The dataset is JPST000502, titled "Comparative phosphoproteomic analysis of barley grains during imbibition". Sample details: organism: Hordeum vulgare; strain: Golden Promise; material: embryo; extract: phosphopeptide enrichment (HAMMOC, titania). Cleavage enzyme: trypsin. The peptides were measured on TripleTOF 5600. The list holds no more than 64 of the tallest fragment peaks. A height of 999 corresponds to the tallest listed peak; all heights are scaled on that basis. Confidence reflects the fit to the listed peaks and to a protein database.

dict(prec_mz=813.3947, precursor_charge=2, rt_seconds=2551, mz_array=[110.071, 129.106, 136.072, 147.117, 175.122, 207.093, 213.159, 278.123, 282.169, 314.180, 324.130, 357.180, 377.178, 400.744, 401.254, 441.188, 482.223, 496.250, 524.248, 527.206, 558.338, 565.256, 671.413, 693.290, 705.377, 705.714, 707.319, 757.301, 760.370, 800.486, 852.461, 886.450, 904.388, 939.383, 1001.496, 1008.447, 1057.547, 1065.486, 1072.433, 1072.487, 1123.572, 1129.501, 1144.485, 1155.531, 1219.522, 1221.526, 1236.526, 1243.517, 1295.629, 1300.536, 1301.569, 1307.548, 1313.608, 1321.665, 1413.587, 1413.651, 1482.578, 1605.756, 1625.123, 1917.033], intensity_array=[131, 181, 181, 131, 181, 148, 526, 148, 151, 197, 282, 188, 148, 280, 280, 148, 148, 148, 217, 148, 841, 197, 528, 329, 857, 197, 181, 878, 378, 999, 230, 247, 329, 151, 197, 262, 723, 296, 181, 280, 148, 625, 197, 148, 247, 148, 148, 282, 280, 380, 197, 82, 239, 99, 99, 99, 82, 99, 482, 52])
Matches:
1) VIIGNGPAFGC[Carbamidomethyl]VM[Oxidation]M[Oxidation]K (prob. 0.99)
Modified residues: carbamidomethylation on C11, oxidation on M13 and oxidation on M14
Elemental formula: C70H116N18O20S3
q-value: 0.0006
Observed mass: 1624.775 Da
Fragment assignments: 213.16: b2 | 441.19: y3 | 565.26: y10++ | 707.32: y13++ | 757.30: y6 | 852.46: b9-NH3 | 904.39: y7 | 1065.49: y10-CH4SO | 1129.50: y10 | 1243.52: y11 | 1300.54: y12 | 1413.65: y13